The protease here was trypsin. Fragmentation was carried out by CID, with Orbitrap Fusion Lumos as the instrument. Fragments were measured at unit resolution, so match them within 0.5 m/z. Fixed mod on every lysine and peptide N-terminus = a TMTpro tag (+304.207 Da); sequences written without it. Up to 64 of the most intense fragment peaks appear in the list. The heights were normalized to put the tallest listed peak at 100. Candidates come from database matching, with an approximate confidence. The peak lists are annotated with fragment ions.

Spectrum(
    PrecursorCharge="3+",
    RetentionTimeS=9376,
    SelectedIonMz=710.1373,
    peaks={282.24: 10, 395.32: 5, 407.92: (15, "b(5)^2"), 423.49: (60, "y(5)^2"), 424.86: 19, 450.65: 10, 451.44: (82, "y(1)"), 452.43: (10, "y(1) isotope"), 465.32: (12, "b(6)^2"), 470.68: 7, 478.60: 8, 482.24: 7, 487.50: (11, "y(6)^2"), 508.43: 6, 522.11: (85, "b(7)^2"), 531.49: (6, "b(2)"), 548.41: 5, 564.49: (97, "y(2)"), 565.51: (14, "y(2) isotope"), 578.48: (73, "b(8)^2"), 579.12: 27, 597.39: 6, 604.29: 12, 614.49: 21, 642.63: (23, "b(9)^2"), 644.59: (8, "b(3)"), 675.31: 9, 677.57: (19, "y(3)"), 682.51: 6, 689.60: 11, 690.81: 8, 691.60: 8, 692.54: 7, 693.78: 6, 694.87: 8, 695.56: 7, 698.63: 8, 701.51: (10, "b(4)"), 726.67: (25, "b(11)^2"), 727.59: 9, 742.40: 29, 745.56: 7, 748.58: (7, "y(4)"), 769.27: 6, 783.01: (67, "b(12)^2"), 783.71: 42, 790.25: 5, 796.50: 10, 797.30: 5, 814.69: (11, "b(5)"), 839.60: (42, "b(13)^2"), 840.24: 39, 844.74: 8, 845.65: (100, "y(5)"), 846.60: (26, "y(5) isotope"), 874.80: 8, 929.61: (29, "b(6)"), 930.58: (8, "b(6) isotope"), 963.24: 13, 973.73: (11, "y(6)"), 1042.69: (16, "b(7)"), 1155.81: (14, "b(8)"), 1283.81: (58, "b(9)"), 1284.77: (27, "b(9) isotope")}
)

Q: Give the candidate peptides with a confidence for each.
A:
1. LLLGIDILQPAIIK (99%)

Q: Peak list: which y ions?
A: y1, y2, y3, y4, y5 and y6.

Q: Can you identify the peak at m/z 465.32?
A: The signal at m/z 465.32 is annotated b(6)^2: the first 6 residues (LLLGID), charge 2+.

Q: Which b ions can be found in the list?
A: b2, b3, b4, b5, b6, b7, b8, b9, b11, b12 and b13.